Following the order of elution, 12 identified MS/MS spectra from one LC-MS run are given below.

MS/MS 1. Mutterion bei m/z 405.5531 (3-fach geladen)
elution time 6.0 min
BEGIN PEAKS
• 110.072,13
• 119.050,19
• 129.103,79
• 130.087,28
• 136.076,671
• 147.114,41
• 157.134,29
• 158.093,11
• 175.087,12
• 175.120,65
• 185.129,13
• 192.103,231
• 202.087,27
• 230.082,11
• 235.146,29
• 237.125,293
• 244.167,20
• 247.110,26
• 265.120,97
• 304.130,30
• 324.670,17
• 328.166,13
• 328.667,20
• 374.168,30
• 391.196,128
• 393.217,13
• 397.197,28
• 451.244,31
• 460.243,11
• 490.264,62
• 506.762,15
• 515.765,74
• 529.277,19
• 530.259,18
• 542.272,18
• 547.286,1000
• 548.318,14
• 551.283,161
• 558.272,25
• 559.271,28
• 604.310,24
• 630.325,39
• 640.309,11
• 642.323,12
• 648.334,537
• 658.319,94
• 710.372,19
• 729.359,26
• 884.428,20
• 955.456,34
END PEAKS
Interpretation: LAEVRGESPEK
How sure: 0.90
Mods: none; Intensity explained: 11%; Bonds covered: 5 of 10; Taxon: Acididesulfobacillus acetoxydans
Fragment matches: y1 = 147.114, y4 = 460.243, y8^2+ = 451.244, y9^2+ = 515.765, y10^2+ = 551.283, b2 = 185.129, y1-18 = 129.103, y1-17 = 130.087, y9-18^2+ = 506.762, a2 = 157.134
Probable co-eluting peptide: YTGVSER [z=2] - y1 = 175.120, b2 = 265.120, y3 = 391.196, y4 = 490.264, y5 = 547.286, y6 = 648.334

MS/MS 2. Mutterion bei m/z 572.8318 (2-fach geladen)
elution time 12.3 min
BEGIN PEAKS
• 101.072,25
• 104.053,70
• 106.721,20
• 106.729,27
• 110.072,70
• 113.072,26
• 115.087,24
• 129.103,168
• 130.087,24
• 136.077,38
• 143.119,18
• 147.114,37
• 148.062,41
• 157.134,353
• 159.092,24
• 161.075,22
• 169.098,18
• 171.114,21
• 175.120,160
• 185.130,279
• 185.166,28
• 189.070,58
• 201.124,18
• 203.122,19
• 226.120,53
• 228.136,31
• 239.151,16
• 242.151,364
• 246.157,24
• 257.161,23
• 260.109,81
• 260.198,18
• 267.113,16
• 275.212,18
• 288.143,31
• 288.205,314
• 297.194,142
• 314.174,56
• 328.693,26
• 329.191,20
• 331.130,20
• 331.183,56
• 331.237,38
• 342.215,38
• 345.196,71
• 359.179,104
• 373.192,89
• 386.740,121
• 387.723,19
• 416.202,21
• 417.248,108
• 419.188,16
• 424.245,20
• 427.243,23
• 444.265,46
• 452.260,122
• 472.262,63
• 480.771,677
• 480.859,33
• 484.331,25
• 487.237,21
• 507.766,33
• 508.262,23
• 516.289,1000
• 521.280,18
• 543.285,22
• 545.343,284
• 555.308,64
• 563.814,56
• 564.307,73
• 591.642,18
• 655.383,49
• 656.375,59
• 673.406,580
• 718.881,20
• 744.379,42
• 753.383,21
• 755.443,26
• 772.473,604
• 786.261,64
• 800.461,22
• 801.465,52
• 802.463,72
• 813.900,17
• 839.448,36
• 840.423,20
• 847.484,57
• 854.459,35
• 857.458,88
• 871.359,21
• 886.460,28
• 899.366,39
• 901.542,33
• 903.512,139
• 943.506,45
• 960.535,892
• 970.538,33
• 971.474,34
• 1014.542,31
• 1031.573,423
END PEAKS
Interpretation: IAGMVQKELR
How sure: 0.99
Mods: none; Intensity explained: 77%; Bonds covered: 9 of 9; Taxon: Acididesulfobacillus acetoxydans
Fragment matches: y1 = 175.120, y2 = 288.205, y3 = 417.248, y4 = 545.343, y5 = 673.406, y6 = 772.473, y6^2+ = 386.740, y7 = 903.512, y7^2+ = 452.260, y8 = 960.535, y8^2+ = 480.771, y9 = 1031.573, y9^2+ = 516.289, b2 = 185.130, b3 = 242.151, b4 = 373.192, b5 = 472.262, b8 = 857.458, b9 = 970.538, y5-17 = 656.375, y5-17^2+ = 328.693, y6-17 = 755.443, y8-17 = 943.506, y9-17 = 1014.542, b8-18 = 839.448, a2 = 157.134, a4 = 345.196, a5 = 444.265, int(GM-28) = 161.075, int(GM) = 189.070, int(VQ) = 228.136, int(QK) = 257.161, int(AGM) = 260.109, int(MVQ) = 359.179, Q immonium = 101.072, M immonium = 104.053

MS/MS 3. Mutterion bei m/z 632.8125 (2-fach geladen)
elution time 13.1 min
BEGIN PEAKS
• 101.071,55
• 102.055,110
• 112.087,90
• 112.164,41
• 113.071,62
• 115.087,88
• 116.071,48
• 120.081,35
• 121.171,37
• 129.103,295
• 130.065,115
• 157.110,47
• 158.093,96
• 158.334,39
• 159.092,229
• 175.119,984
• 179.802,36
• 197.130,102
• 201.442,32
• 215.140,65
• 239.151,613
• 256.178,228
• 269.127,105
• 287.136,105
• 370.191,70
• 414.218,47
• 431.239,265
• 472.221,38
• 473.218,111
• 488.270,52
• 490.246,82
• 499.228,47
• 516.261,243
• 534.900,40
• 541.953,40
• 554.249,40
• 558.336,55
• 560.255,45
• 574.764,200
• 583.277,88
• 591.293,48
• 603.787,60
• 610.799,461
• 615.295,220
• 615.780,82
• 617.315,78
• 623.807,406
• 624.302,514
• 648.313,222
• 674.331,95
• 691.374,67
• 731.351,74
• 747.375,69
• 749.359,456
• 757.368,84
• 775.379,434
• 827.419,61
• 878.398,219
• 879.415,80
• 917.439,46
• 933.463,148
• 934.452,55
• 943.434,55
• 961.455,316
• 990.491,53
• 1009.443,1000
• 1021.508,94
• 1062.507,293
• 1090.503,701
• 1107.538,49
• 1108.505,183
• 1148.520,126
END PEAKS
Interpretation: VRMETGTWER
How sure: 0.99
Mods: none; Intensity explained: 72%; Bonds covered: 9 of 9; Taxon: Acididesulfobacillus acetoxydans
Fragment matches: y1 = 175.119, y3 = 490.246, y4 = 591.293, y5 = 648.313, y6 = 749.359, y7 = 878.398, y8 = 1009.443, y9^2+ = 583.277, b2 = 256.178, b4 = 516.261, b5 = 617.315, b6 = 674.331, b7 = 775.379, b8 = 961.455, b9 = 1090.503, y1-18 = 157.110, y1-17 = 158.093, y2-17 = 287.136, y3-17 = 473.218, y6-18 = 731.351, y9-17 = 1148.520, y9-17^2+ = 574.764, b2-17 = 239.151, b3-17 = 370.191, b7-18 = 757.368, a4 = 488.270, a8 = 933.463, a9 = 1062.507, prec-18^2+ = 623.807, prec-17^2+ = 624.302, E immonium = 102.055, R-17 immonium = 112.087, W immonium = 159.092

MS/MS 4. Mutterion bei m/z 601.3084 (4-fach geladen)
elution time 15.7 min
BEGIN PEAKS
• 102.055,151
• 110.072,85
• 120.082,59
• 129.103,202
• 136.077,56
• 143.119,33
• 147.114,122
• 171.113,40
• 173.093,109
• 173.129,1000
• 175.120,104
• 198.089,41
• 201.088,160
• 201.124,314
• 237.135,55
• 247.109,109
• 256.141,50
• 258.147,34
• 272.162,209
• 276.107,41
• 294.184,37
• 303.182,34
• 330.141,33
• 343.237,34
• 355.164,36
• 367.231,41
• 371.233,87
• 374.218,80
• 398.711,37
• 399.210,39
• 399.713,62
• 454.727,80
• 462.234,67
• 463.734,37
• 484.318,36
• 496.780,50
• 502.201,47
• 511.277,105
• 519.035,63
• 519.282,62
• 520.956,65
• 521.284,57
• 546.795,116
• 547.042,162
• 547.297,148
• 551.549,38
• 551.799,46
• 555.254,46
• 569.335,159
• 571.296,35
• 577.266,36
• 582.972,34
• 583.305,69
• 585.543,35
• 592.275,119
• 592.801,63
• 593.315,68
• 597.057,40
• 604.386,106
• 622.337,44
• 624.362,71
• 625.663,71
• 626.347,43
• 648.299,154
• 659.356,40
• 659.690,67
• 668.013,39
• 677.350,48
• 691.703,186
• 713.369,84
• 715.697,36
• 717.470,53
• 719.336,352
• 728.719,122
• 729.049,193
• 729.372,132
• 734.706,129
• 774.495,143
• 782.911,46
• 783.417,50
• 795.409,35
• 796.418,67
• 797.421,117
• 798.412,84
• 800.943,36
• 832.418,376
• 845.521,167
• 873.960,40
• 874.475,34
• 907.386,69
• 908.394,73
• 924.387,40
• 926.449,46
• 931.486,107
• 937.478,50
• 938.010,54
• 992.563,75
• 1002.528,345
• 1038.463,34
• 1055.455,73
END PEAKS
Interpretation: SLGSANPHNM(+15.99)VNATM(+15.99)AGLTSLKR
How sure: 0.90
Mods: oxidation on M10 and oxidation on M15; Intensity explained: 29%; Bonds covered: 9 of 22; Taxon: Acididesulfobacillus acetoxydans
Fragment matches: y1 = 175.120, y5 = 604.386, y6 = 717.470, y7 = 774.495, y8 = 845.521, y9 = 992.563, y9^2+ = 496.780, y10^2+ = 547.297, y20^3+ = 715.697, y21^3+ = 734.706, b2 = 201.124, b3 = 258.147, y5-17^2+ = 294.184, a2 = 173.129, prec-17^4+ = 597.057, int(GLT) = 272.162, H immonium = 110.072

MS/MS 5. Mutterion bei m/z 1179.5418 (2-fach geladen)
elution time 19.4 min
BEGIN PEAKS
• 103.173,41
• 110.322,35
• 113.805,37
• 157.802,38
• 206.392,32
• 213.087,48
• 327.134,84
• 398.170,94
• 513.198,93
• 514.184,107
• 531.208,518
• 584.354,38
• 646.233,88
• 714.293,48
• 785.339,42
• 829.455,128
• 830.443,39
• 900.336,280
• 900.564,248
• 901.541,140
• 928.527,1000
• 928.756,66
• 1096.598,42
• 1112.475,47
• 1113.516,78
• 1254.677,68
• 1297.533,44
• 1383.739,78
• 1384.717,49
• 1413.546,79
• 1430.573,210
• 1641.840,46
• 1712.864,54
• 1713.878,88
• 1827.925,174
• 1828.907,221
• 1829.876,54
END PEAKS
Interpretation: IRSNISSAVPASAEEEADPDNAD
How sure: 0.90
Mods: none; Intensity explained: 63%; Bonds covered: 9 of 22; Taxon: Acididesulfobacillus acetoxydans
Fragment matches: y5 = 531.208, y6 = 646.233, y14 = 1430.573, b5 = 584.354, b8 = 829.455, b9 = 928.527, b11 = 1096.598, b13 = 1254.677, b14 = 1383.739, b16 = 1641.840, b17 = 1712.864, y5-18 = 513.198, y5-17 = 514.184, y14-17 = 1413.546, int(DP) = 213.087, int(PDN) = 327.134, int(PDNA) = 398.170, b17 iso1 = 1713.878

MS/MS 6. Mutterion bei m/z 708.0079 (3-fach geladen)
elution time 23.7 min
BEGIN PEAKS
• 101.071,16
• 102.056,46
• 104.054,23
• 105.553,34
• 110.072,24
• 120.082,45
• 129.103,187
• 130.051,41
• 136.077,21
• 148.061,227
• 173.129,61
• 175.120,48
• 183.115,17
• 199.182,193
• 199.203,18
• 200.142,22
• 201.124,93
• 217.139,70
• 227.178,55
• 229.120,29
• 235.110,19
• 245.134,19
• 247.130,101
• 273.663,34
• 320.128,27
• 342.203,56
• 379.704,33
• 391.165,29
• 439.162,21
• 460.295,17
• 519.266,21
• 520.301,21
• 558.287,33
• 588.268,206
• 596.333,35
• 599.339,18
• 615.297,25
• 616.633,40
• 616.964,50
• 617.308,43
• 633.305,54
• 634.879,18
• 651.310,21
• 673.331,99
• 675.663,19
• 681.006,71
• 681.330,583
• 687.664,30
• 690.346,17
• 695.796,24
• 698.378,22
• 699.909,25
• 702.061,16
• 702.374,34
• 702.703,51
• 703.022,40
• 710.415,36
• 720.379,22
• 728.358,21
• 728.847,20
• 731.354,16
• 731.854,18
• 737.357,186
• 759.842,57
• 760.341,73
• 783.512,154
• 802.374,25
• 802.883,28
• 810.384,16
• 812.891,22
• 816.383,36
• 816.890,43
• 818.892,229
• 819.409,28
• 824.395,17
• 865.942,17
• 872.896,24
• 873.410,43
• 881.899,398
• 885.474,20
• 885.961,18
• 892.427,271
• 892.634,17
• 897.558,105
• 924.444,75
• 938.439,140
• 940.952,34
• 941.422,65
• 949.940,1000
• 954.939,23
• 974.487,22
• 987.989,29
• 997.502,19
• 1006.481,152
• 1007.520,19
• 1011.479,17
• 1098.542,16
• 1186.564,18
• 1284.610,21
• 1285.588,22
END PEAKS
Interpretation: MIKFAEKEMSEHGEDIVE
How sure: 0.99
Mods: none; Intensity explained: 20%; Bonds covered: 8 of 17; Taxon: Acididesulfobacillus acetoxydans
Fragment matches: y1 = 148.061, y2 = 247.130, b2 = 245.134, b4 = 520.301, b6 = 720.379, b12^2+ = 731.354, b14^2+ = 824.395, b15^2+ = 881.899, b16^2+ = 938.439, y1-18 = 130.051, y2-18 = 229.120, y3-18 = 342.203, b6-18 = 702.374, b15-18^2+ = 872.896, a2 = 217.139, E immonium = 102.056, M immonium = 104.054, H immonium = 110.072, F immonium = 120.082, b12^2+ iso1 = 731.854

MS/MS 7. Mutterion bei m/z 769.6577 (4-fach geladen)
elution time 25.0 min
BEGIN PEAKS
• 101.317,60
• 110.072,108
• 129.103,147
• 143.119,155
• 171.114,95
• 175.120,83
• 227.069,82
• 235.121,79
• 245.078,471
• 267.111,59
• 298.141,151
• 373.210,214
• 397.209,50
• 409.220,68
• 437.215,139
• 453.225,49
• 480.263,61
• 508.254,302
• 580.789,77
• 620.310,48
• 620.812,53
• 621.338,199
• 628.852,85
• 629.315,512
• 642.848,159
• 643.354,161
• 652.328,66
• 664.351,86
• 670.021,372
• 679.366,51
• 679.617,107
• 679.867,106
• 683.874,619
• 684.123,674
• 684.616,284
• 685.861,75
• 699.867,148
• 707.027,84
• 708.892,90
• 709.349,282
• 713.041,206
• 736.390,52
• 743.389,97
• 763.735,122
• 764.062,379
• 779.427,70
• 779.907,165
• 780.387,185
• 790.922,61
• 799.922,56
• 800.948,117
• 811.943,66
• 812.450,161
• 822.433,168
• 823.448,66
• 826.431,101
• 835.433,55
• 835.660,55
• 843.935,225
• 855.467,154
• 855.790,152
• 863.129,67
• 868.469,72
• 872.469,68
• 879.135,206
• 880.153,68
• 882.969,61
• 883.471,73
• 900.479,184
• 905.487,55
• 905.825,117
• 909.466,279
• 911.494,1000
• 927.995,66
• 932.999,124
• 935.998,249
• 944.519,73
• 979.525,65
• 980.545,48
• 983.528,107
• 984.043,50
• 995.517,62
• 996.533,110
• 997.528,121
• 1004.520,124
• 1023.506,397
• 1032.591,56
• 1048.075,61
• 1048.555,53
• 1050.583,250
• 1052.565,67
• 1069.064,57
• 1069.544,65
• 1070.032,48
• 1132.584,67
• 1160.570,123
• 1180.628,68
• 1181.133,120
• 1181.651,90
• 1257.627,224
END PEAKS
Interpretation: EDVPAEVLQHNKDIFRAQALNEGKPEK
How sure: 0.90
Mods: none; Intensity explained: 29%; Bonds covered: 10 of 26; Taxon: Acididesulfobacillus acetoxydans
Fragment matches: y3 = 373.210, y14^2+ = 800.948, y17^2+ = 979.525, y18^2+ = 1048.075, y20^3+ = 779.427, y21^3+ = 812.450, y22^3+ = 855.467, y23^3+ = 879.135, y24^3+ = 911.494, y24^4+ = 683.874, y25^3+ = 944.519, b2 = 245.078, y1-18 = 129.103, b2-18 = 227.069, b8-18 = 835.433, H immonium = 110.072, y24^4+ iso1 = 684.123
Probable co-eluting peptide: AVEHAIKGMLPHNSLGAQMFR [z=3] - b2 = 171.114, y1 = 175.120, b4 = 437.215, b5 = 508.254, b6 = 621.338, y5 = 652.328, y6 = 709.349, y7 = 822.433, y8 = 909.466, y9 = 1023.506, b10 = 1050.583, y10 = 1160.570, y11 = 1257.627

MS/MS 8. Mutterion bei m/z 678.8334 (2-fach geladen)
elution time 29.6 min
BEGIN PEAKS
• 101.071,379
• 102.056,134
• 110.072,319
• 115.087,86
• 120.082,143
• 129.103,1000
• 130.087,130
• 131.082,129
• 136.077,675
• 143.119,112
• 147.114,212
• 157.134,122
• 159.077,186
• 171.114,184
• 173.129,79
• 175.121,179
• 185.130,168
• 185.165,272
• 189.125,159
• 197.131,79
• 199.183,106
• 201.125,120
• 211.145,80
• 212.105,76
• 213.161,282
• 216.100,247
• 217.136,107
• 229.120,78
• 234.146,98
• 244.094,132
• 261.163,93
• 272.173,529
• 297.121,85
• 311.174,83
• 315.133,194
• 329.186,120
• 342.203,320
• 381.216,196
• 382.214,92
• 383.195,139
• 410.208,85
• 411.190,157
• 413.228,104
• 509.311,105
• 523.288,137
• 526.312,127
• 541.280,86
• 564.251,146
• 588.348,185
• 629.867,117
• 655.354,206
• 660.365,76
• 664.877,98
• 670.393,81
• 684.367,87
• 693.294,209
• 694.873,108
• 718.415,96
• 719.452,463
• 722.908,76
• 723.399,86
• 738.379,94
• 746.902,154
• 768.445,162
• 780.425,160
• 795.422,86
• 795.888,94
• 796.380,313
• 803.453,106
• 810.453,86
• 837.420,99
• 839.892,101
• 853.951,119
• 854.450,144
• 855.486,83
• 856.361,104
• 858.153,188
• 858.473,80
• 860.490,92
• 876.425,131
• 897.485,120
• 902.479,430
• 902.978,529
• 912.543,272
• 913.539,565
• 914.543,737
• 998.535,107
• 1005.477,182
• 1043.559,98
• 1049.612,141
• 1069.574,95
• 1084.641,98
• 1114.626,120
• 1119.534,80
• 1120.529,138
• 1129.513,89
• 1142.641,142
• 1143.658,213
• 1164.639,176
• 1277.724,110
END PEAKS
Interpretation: ALQPYM(+15.99)GVEYIG
How sure: 0.90
Mods: oxidation on M6; Intensity explained: 12%; Bonds covered: 4 of 11; Taxon: Acididesulfobacillus acetoxydans
Fragment matches: y2 = 189.125, b2 = 185.130, b8 = 876.425, b9 = 1005.477, y2-18 = 171.114, a2 = 157.134, Q immonium = 101.071, E immonium = 102.056, Y immonium = 136.077
Probable co-eluting peptide: SALPNSEILIHQPLIGGHGLSGQATEIEIHTR [z=5] - b2 = 159.077, y1 = 175.121, y3 = 413.228, y4 = 526.312, y5 = 655.354, y7 = 897.485

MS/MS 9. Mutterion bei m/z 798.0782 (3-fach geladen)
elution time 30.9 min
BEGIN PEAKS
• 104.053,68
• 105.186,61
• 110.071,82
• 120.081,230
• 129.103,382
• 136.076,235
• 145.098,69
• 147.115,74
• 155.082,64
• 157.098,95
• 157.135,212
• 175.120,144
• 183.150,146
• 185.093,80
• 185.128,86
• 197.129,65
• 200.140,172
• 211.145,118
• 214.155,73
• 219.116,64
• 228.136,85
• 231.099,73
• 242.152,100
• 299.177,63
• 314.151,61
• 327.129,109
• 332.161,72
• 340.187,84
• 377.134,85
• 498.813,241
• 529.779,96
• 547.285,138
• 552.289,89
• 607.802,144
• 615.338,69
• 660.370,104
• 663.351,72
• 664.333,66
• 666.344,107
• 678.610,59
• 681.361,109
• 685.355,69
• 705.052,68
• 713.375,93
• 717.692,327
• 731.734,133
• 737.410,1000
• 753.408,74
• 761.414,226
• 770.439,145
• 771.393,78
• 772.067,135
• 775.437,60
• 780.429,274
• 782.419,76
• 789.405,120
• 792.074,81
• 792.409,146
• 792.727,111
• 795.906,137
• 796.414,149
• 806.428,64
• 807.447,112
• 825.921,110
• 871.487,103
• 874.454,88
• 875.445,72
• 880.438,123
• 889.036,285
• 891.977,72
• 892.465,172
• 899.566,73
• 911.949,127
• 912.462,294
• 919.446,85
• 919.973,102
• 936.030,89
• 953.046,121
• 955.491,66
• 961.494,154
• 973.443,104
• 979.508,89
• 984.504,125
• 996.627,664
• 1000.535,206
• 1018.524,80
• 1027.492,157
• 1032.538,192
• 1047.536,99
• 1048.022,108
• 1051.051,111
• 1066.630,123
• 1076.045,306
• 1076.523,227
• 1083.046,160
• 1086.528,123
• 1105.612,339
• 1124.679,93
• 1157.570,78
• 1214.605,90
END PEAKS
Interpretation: QVATAVGDGAVAAVNAERYLM(+15.99)NR
How sure: 0.90
Mods: oxidation on M21; Intensity explained: 13%; Bonds covered: 6 of 22; Taxon: Acididesulfobacillus acetoxydans
Fragment matches: y1 = 175.120, y15^2+ = 825.921, y17^2+ = 911.949, y18^2+ = 961.494, y20^2+ = 1047.536, y21^2+ = 1083.046, b2 = 228.136, b3 = 299.177, y21-64^2+ = 1051.051, a2 = 200.140, prec-18^3+ = 792.074, prec-17^3+ = 792.409, M immonium = 104.053, Y immonium = 136.076

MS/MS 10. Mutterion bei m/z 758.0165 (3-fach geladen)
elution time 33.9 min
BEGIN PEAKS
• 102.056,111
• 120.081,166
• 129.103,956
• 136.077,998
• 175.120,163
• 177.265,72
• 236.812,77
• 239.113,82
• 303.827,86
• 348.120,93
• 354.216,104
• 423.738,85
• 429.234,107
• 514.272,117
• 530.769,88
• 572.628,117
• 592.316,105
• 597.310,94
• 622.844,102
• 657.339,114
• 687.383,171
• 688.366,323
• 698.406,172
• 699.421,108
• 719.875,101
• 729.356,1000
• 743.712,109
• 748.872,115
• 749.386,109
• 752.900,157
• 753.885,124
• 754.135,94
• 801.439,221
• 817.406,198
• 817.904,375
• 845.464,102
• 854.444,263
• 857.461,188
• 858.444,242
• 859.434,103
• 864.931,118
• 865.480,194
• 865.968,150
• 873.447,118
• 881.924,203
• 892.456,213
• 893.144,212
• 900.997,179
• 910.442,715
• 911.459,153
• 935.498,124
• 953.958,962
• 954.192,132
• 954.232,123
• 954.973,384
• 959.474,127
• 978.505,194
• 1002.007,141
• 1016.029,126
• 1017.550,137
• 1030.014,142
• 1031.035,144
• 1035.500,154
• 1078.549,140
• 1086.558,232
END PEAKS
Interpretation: DSYSGEEEMFNLVHAMRTR
How sure: 0.90
Mods: none; Intensity explained: 33%; Bonds covered: 8 of 18; Taxon: Acididesulfobacillus acetoxydans
Fragment matches: y1 = 175.120, y10^2+ = 622.844, y11^2+ = 688.366, y13^2+ = 817.406, y14^2+ = 881.924, y15^2+ = 910.442, y16^2+ = 953.958, y17^2+ = 1035.500, b3-18 = 348.120, E immonium = 102.056, F immonium = 120.081, Y immonium = 136.077, y13^2+ iso1 = 817.904

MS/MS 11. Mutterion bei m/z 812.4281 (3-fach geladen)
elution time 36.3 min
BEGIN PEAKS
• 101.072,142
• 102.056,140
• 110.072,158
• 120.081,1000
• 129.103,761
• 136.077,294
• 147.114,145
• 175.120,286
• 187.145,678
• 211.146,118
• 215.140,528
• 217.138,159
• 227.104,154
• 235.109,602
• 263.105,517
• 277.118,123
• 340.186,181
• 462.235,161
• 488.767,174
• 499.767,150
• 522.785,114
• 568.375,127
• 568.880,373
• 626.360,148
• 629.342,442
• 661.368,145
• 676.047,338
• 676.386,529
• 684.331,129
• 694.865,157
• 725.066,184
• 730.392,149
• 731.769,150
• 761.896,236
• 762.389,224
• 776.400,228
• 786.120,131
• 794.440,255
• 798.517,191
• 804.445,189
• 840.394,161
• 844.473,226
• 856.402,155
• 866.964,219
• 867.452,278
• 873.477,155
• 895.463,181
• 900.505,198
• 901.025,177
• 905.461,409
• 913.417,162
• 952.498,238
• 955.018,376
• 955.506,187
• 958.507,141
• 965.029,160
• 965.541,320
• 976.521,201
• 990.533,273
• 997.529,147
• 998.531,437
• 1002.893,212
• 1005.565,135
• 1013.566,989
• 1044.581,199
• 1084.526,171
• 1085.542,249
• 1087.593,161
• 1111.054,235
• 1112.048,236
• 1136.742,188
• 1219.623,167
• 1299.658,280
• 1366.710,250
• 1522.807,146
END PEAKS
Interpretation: DFFPEIVKANLQKEFPSGNVR
How sure: 0.90
Mods: none; Intensity explained: 41%; Bonds covered: 12 of 20; Taxon: Acididesulfobacillus acetoxydans
Fragment matches: y1 = 175.120, y6 = 629.342, y7 = 776.400, y8 = 905.461, y12^2+ = 694.865, y13^2+ = 730.392, y14^2+ = 794.440, y16^2+ = 900.505, y17^2+ = 965.029, y18^2+ = 1013.566, y18^3+ = 676.047, y19^3+ = 725.066, b2 = 263.105, b8 = 976.521, b8^2+ = 488.767, b16^2+ = 952.498, b8-18 = 958.507, b15-17^2+ = 895.463, a2 = 235.109, int(PEI) = 340.186, Q immonium = 101.072, E immonium = 102.056, F immonium = 120.081, y18^3+ iso1 = 676.386

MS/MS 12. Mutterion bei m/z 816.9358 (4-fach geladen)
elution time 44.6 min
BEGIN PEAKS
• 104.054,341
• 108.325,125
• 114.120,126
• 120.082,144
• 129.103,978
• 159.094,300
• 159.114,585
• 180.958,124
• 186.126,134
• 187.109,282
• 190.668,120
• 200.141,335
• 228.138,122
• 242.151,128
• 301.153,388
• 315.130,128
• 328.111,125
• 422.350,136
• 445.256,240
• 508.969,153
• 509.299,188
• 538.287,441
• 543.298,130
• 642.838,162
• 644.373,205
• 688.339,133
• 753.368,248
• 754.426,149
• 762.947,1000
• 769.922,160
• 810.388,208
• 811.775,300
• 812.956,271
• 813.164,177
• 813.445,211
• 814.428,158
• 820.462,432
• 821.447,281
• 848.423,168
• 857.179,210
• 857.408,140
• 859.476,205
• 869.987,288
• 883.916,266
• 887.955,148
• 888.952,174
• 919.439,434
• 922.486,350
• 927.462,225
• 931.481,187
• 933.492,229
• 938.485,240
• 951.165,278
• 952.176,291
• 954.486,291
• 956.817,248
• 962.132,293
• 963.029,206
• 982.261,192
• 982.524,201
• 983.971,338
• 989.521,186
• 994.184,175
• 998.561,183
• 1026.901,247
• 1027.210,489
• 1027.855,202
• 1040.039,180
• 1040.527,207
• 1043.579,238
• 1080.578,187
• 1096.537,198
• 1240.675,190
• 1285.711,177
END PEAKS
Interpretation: SVNLSAENKYSFWVDPAANKIEIKNAVEK
How sure: 0.90
Mods: none; Intensity explained: 32%; Bonds covered: 8 of 28; Taxon: Acididesulfobacillus acetoxydans
Fragment matches: y14^2+ = 762.947, y14^3+ = 508.969, y15^2+ = 820.462, y16^2+ = 869.987, y17^2+ = 963.029, y25^3+ = 951.165, b2 = 187.109, b3 = 301.153, b16^2+ = 919.439, y1-18 = 129.103, y14-17^2+ = 754.426, a2 = 159.114, int(AEN) = 315.130, F immonium = 120.082, W immonium = 159.094, y14^3+ iso1 = 509.299

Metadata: The specimen is from Acididesulfobacillus acetoxydans. Experimental condition: strain: DSM 29876; material: cells; medium: anoxic basal medium with glycerol and yeast extract; time: mid-exponential phase; treatment: sulfate as electron acceptor (20 mM sulfate). Proteins were proteolysed with trypsin. Mass spectrometer Orbitrap Exploris 480, fragmentation HCD.